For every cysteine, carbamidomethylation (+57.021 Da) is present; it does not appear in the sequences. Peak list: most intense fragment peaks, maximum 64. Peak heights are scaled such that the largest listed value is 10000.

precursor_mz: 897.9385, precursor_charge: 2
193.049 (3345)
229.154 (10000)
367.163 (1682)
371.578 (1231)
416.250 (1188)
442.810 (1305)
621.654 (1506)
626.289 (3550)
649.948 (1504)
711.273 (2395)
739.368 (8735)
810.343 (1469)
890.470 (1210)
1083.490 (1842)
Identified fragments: y2 +PL = 229.154 | b6 = 626.289 | b7 +I = 739.368 | b10 +PSC = 1083.490
ID: HSQTTAIPSCPEGTVPL
Match confidence: 0.90
Monoisotopic mass: 1793.8618 Da
Error: +0.4 ppm
Backbone bonds with an ion: 4 of 16
Species: Homo sapiens
Precursor neutral mass: 1793.862 Da

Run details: Species of origin: Homo sapiens. Digestion was done with trypsin. Acquired on Orbitrap Exploris 480 with HCD.